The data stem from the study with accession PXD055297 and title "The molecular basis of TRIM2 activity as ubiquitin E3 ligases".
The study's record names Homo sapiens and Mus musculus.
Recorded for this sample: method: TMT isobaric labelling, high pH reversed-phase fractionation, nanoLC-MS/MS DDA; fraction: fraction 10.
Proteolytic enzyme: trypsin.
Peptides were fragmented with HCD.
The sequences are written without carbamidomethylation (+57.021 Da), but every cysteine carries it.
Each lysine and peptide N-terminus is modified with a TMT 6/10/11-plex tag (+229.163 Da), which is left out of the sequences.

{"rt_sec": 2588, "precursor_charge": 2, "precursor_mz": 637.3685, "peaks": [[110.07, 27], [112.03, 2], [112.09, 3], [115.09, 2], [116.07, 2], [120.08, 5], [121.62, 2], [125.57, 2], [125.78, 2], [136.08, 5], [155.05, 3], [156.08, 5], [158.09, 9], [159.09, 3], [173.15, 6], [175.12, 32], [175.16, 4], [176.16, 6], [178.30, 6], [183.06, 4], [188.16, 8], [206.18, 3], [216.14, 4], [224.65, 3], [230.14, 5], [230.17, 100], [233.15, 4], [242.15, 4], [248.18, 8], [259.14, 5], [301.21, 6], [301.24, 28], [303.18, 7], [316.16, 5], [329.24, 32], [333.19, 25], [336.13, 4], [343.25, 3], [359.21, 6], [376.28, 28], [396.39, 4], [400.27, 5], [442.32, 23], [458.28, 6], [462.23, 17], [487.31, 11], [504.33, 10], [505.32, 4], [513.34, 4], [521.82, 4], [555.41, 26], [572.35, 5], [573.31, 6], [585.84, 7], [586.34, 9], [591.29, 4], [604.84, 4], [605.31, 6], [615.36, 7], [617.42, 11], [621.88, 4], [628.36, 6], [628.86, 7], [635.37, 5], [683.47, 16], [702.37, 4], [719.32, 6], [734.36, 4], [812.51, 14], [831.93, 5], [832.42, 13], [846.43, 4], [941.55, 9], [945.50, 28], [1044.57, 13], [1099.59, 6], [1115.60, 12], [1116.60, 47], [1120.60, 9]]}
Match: VLLQEEGTR
P(correct): 99%
PTMs: only the fixed ones; Formula: C52[13C]4H97N14[15N]O18; Calculated mass: 1272.7241 Da; Precursor mass error: -1.3 ppm; Share of listed intensity explained: 50%; From protein: Desmoplakin (DSP, P15924); Observed mass: 1272.722 Da; Order taken from the database: G7-T8
Ions assigned: 112.09 (immonium R-NH3); 158.09 (y1-NH3+); 175.12 (y1+); 230.17 (tag ion); 259.14 (y2-NH3+); 301.24 (a1+); 316.16 (y3-NH3+); 329.24 (b1+); 333.19 (y3+); 442.32 (b2+); 462.23 (y4+); 555.41 (b3+); 628.36 (precursor-H2O++); 628.86 (precursor-NH3++); 683.47 (b4+); 719.32 (y6+); 812.51 (b5+); 832.42 (y7+); 941.55 (b6+); 945.50 (y8+)